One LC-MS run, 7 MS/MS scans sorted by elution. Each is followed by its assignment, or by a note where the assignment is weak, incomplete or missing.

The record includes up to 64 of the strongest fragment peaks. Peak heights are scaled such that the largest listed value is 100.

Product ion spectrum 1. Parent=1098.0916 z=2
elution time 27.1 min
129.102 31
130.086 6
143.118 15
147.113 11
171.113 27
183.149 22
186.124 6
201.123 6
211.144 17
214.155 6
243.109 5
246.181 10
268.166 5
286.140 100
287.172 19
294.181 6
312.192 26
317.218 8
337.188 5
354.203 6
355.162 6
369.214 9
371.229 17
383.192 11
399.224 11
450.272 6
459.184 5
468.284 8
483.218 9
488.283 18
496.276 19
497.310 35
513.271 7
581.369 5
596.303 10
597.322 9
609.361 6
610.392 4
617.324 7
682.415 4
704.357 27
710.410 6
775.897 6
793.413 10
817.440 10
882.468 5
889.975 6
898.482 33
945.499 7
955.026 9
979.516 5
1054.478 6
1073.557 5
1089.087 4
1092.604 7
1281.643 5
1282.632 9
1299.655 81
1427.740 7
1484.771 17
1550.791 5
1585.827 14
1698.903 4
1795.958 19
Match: GLDLPITGKPEQQISEGNAVK picked at isotope +1
Match confidence: 99%
Alternatives: nothing close
Elemental formula: C95H160N26O33; From protein: Na(+)-translocating NADH-quinone reductase subunit A (nqrA, A0AA91I650)
Fragment assignments: 129.102: y1-H2O; 130.086: y1-NH3; 143.118: a2; 147.113: y1; 171.113: b2; 183.149: internal LP-CO; 186.124: internal GK; 201.123: internal IS; 211.144: internal LP; 243.109: internal GNA; 246.181: y2; 286.140: b3; 287.172: internal TGK; 294.181: internal PIT-H2O; 312.192: internal PIT; 317.218: y3; 355.162: internal PEQ; 369.214: internal PITG; 371.229: a4; 399.224: b4; 468.284: a5; 483.218: internal PEQQ; 488.283: y5; 496.276: b5; 497.310: internal PITGK; 581.369: a6; 596.303: internal PEQQI; 609.361: b6; 617.324: y6; 682.415: a7; 704.357: y7; 710.410: b7; 793.413: y15++; 817.440: y8; 882.468: b17++; 889.975: y17-NH3++; 898.482: y17++; 945.499: y9; 955.026: y18++; 1073.557: y10; 1281.643: y12-H2O; 1282.632: y12-NH3; 1299.655: y12; 1427.740: y13; 1484.771: y14; 1585.827: y15; 1698.903: y16; 1795.958: y17

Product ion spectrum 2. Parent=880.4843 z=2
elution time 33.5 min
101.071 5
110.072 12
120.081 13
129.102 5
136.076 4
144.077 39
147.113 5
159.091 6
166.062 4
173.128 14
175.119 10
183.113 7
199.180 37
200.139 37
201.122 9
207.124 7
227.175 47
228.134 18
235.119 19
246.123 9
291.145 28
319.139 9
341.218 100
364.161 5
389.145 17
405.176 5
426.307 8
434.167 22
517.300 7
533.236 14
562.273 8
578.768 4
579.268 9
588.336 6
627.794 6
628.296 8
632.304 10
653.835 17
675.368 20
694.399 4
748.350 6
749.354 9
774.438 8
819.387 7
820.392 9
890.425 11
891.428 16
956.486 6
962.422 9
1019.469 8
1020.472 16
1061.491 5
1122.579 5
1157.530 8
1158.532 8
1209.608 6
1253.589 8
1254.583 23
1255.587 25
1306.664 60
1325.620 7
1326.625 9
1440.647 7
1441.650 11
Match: not identified

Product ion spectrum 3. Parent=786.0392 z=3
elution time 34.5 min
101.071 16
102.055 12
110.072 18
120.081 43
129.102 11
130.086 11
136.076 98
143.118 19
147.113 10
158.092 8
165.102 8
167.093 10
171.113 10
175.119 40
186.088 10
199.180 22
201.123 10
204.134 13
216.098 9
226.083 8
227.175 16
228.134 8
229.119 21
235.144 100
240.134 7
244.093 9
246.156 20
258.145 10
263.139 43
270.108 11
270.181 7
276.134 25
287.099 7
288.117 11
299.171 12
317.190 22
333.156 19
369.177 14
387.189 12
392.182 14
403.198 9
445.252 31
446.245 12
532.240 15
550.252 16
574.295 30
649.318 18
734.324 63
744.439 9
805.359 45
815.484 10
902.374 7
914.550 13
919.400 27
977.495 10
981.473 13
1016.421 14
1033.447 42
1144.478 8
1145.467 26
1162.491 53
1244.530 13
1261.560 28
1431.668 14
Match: YVESAVFQGLVENNAC(cam)EQAAR picked at isotope +1
Match confidence: 99%
Alternatives: nothing close
Elemental formula: C100H155N29O35S
Fragment assignments: 101.071: immonium Q; 102.055: immonium E; 120.081: immonium F; 136.076: immonium Y; 143.118: internal AV-CO; 158.092: y1-NH3; 171.113: internal AV; 175.119: y1; 186.088: internal QG; 201.123: internal VE-CO; 216.098: internal EN-CO; 226.083: internal EN-H2O; 229.119: internal VE; 235.144: a2; 240.134: internal SAV-H2O; 244.093: internal EN; 246.156: y2; 258.145: internal SAV; 263.139: b2; 270.108: internal ESA-H2O; 270.181: internal GLV; 276.134: internal FQ; 288.117: internal ESA; 299.171: internal QGL; 317.190: y3; 333.156: internal FQG; 387.189: internal VESA; 392.182: b3; 445.252: y4; 532.240: b5-H2O; 550.252: b5; 574.295: y5; 649.318: b6; 734.324: y6; 805.359: y7; 902.374: y8-NH3; 919.400: y8; 981.473: b9; 1016.421: y9-NH3; 1033.447: y9; 1144.478: y10-H2O; 1145.467: y10-NH3; 1162.491: y10; 1244.530: y11-NH3; 1261.560: y11; 1431.668: y13

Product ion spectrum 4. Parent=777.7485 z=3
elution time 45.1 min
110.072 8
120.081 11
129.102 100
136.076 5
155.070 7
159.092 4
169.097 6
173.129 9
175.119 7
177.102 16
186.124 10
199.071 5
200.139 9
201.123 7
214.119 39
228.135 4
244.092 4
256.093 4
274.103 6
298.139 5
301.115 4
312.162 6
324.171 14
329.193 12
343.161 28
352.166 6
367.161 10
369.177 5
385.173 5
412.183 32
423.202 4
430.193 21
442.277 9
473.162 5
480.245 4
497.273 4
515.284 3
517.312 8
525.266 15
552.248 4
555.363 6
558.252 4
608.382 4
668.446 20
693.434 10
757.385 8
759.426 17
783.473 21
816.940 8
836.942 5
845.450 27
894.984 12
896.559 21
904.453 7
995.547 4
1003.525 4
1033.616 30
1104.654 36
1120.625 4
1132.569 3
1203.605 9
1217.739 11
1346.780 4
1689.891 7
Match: (cam)-VGESLVGDGNEIAHIDLILGPR
Match confidence: 75%
Alternatives: nothing close
Fragment assignments: 110.072: immonium H; 129.102: a1; 173.129: internal SL-CO; 175.119: y1; 186.124: a2; 201.123: internal SL; 214.119: b2; 244.092: internal NE; 256.093: internal GES-H2O; 274.103: internal GES; 301.115: internal GNE; 329.193: y3; 343.161: b3; 412.183: b4-H2O; 430.193: b4; 442.277: y4; 517.312: y9++; 525.266: b5-H2O; 555.363: y5; 668.446: y6; 759.426: y14++; 783.473: y7; 816.940: y15++; 836.942: y16-NH3++; 845.450: y16++; 894.984: y17++; 896.559: y8; 1033.616: y9; 1104.654: y10; 1217.739: y11; 1346.780: y12; 1689.891: y16

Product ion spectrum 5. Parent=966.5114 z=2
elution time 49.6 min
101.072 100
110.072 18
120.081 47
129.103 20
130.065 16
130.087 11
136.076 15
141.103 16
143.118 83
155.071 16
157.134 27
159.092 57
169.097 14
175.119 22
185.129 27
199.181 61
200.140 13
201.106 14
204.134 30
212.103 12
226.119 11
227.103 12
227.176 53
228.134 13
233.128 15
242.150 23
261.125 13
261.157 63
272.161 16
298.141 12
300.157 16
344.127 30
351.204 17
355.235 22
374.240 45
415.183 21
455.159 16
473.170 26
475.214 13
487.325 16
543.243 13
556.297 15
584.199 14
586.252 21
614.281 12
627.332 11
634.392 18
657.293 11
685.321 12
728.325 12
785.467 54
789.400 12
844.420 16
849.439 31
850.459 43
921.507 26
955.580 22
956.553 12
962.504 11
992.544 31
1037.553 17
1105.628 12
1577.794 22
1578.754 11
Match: no reliable match

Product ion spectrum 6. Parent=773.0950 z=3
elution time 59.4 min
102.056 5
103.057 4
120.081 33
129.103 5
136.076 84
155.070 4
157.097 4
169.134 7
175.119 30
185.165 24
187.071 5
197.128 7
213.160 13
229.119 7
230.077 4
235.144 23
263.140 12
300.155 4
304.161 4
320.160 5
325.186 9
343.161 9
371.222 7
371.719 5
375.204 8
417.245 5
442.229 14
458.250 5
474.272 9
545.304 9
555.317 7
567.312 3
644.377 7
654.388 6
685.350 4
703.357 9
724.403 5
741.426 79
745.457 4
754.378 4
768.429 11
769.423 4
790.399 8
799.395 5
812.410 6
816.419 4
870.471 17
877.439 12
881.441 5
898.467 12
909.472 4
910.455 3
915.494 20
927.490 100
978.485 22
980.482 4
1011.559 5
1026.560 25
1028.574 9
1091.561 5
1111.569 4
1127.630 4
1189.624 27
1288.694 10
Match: LVNDLVNFLVYVGEPVQLER picked at isotope +1
Match confidence: 99%
Alternatives: nothing close
Elemental formula: C107H170N26O31
Fragment assignments: 102.056: immonium E; 120.081: immonium F; 129.103: internal VG-CO; 136.076: immonium Y; 157.097: internal VG; 169.134: internal PV-CO; 175.119: y1; 185.165: a2; 187.071: internal GE; 197.128: internal PV; 213.160: b2; 229.119: internal DL; 230.077: internal ND; 235.144: internal VY-CO; 263.140: internal VY; 304.161: y2; 320.160: internal YVG; 325.186: internal PVQ; 343.161: internal NDL; 371.222: y6++; 375.204: internal NFL; 417.245: y3; 442.229: b4; 474.272: internal LVNF; 545.304: y4; 555.317: b5; 567.312: internal PVQLE; 644.377: y5; 654.388: b6; 724.403: y6-NH3; 741.426: y6; 768.429: b7; 870.471: y7; 898.467: b8-NH3; 909.472: y8-H2O; 910.455: y8-NH3; 915.494: b8; 927.490: y8; 1011.559: b9-NH3; 1026.560: y9; 1028.574: b9; 1189.624: y10; 1288.694: y11

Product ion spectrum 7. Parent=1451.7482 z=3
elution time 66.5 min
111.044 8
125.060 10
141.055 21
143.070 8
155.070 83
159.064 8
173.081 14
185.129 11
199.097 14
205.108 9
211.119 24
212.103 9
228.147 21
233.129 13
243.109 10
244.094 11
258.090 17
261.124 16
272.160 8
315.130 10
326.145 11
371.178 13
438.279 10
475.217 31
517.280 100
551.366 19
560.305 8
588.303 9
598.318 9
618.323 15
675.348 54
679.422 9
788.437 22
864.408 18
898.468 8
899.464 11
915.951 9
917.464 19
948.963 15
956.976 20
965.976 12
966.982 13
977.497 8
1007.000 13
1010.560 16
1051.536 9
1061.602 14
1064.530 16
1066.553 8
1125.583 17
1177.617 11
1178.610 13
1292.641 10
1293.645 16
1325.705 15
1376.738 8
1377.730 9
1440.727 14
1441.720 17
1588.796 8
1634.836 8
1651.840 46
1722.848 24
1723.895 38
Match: ARPLIQM(ox)ALDSLDFDQTVALADKVAPYVDIFEIGTPC(cam)IK picked at isotope +3
Match confidence: 75%
Alternatives: ARPLIQM(ox)ALDSLDFDQ(deam)TVALADKVAPYVDIFEIGTPC(cam)IK picked at isotope +2 (15%)
Fragment assignments (best match): 185.129: internal AL; 211.119: b2-NH3; 228.147: b2; 233.129: internal PY-CO; 244.094: internal DQ; 258.090: internal PC(cam); 261.124: internal PY; 272.160: internal TVA; 438.279: b4; 475.217: internal PYVD; 517.280: y4; 551.366: b5; 588.303: internal PYVDI; 598.318: b11-NH3++; 618.323: y5; 675.348: y6; 679.422: b6; 788.437: y7; 899.464: y8-H2O; 915.951: b16++; 917.464: y8; 1007.000: b18-H2O++; 1010.560: b9; 1051.536: b19++; 1061.602: b10-CH4SO; 1064.530: y9; 1125.583: b10; 1177.617: y10; 1178.610: y10 iso1; 1292.641: y11; 1293.645: y11 iso1; 1325.705: b12; 1376.738: b13-CH4SO; 1377.730: b13-CH4SO iso1; 1440.727: b13; 1441.720: b13 iso1; 1634.836: y14-NH3; 1651.840: y14; 1722.848: y15

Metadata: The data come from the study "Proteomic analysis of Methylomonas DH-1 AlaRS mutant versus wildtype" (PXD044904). Species: Methylomonas sp. Sample conditions: strain: DH-1; material: cells; medium: nitrate mineral salts medium with 20% methane. Enzymatic digestion was performed using trypsin. Acquired on Q Exactive Plus with HCD.